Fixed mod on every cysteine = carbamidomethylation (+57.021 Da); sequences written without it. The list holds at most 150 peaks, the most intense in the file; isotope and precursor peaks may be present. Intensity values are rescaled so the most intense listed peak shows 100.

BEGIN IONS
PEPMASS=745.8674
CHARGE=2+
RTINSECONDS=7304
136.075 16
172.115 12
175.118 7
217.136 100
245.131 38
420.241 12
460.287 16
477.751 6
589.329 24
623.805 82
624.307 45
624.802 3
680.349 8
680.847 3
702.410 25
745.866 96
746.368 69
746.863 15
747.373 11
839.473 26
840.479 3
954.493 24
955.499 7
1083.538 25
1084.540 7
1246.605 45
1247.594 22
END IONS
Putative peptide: MIYEDHLEAITR (prob. 0.99)
Calculated monoisotopic mass: 1489.7235 Da; Cleavages seen: 9 of 11; Protein's organism: Pseudomonas putida; Residues the ladder does not order: A9-T11
Fragment annotation: 175.12 (y1); 460.29 (y4); 589.33 (y5); 702.41 (y6); 839.47 (y7); 420.24 (y7^2); 954.49 (y8); 477.75 (y8^2); 1083.54 (y9); 1246.61 (y10); 623.81 (y10^2); 680.35 (y11^2); 245.13 (b2); 217.14 (a2); 745.87 (precursor^2); 136.08 (imm(Y)); 624.31 (y10^2 13C); 680.85 (y11^2 13C); 746.37 (precursor^2 13C); 840.48 (y7 13C); 955.50 (y8 13C); 1084.54 (y9 13C)

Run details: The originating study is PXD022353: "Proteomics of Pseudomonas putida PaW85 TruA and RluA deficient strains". The biological material was derived from Pseudomonas putida KT2440. Sample details: strain: PaW85 (KT2440 isogenic); material: whole cells; genotype: wild type; medium: M9 glucose + casamino acids; time: mid-log phase. Enzyme used for proteolysis: trypsin. The mass spectrometer was LTQ Orbitrap XL.